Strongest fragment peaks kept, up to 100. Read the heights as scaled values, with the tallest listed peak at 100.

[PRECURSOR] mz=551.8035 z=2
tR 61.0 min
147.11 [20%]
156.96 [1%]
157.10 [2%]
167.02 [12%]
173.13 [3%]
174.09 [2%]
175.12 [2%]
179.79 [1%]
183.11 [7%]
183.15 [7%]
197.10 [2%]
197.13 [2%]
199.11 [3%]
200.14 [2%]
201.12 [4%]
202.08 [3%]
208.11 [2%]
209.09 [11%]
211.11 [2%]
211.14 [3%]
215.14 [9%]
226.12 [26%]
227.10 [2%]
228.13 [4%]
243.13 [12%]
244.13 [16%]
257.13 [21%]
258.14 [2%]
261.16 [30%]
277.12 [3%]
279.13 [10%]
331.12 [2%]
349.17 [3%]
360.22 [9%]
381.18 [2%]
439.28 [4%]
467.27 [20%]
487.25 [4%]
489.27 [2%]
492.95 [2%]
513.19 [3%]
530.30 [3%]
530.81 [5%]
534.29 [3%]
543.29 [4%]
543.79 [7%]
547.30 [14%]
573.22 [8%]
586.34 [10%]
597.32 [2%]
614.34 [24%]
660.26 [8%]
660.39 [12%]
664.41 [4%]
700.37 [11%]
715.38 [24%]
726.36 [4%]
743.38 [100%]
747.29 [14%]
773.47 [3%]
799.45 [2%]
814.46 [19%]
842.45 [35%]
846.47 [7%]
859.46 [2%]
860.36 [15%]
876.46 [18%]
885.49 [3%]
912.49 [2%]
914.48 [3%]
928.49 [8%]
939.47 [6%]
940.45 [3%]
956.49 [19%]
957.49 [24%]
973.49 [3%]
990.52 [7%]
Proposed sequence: [Carbamyl]-GRPIFEVNK 85%
Molecular formula: C49H79N15O14 | Precursor mass error: -0.6 ppm | Bonds covered: 6 of 8 | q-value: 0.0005 | Stretches of unproven order: G1-R2, P3-I4
Identified fragments:
- b6, 743.38
- b7, 842.45
- y2, 261.16
- a6, 715.38
- b5, 614.34
- b2, 257.13
- b4, 467.27
- y1, 147.11
- b8, 956.49
- a7, 814.46
- y2-NH3, 244.13
- a5, 586.34
- y3, 360.22
- int(PI-CO), 183.15
- y7, 846.47
- b8-NH3, 939.47
- int(PIFE), 487.25
- precursor-NH3(2+), 543.29
- a4, 439.28
- b6-NH3, 726.36
- int(FE), 277.12
- int(PI), 211.14
- y4, 489.27
- b5-NH3, 597.32

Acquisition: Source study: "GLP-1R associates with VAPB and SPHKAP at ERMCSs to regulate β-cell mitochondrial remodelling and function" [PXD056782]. The sample was taken from Rattus norvegicus. Cleaved with trypsin. Instrument used: Q Exactive. Fragmentation used: HCD.